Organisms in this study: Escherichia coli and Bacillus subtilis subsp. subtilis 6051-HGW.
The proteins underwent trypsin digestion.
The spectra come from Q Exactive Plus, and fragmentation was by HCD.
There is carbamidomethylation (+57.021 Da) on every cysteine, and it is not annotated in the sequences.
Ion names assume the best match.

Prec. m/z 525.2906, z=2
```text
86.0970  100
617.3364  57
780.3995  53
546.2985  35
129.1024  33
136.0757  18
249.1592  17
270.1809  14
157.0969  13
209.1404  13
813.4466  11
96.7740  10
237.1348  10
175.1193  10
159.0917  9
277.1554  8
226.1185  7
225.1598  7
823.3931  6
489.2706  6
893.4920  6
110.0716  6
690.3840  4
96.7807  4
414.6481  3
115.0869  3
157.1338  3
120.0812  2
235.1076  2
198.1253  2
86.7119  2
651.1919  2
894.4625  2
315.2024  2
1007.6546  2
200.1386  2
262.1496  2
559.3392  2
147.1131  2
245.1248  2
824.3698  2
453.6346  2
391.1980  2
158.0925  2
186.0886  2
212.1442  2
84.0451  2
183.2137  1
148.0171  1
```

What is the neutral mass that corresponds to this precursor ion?
1048.567 Da, i.e. (m/z − 1.00728) × 2.

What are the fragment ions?
175.1193 -> y1, 262.1496 -> y2, 546.2985 -> y5, 617.3364 -> y6, 780.3995 -> y7, 157.0969 -> b2, 270.1809 -> b3, 158.0925 -> y1-NH3, 245.1248 -> y2-NH3, 129.1024 -> a2, 235.1076 -> int YA, 249.1592 -> int IY-CO, 277.1554 -> int IY, 86.0970 -> imm. L/I, 136.0757 -> imm. Y

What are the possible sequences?
1. GVIYAGNLSR (confidence 99%)